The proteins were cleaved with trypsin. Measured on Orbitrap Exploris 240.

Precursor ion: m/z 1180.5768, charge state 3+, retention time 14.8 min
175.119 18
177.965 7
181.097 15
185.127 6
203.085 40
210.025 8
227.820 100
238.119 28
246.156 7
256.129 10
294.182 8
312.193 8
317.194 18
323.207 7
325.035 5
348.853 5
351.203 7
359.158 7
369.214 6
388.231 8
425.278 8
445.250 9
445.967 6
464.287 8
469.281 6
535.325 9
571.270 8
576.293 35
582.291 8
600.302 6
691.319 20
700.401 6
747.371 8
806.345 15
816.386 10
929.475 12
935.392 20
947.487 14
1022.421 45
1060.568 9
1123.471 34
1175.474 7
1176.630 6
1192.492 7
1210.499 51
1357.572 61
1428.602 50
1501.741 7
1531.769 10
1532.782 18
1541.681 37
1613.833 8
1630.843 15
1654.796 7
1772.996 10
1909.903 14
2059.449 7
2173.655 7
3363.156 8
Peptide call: ALEGTQFSILDENLVGPTILAFSTSEDDMGAAAR, 99%
Modifications: none | Chemical formula: C153H243N39O55S | Precursor mass error: -1.5 ppm | Bond coverage: 23 of 33 | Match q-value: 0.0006 | Measured neutral mass: 3538.709 Da | Residues whose order the peaks leave open: A1-L2, E3-Q6, S8-I9, D11-L14, G16-T18
Fragment ions:
1357.572: y13
1210.499: y12
1428.602: y14
1022.421: y10
1541.681: y15
576.293: y6
1123.471: y11
238.119: int GPT-H2O
691.319: y7
935.392: y9
317.194: y3
175.119: y1
1532.782: b14 isotope
1630.843: b15
806.345: y8
947.487: b9
1909.903: y19
929.475: b9-H2O
256.129: int GPT
816.386: b8-H2O
1531.769: b14
445.250: y5
1060.568: b10
1613.833: b15-NH3
747.371: b7
388.231: y4
294.182: int PTI-H2O
312.193: int PTI
582.291: b6-H2O
425.278: int PTIL
246.156: y2
1654.796: y16
1192.492: y12-H2O
600.302: b6
369.214: int GPTI
185.127: b2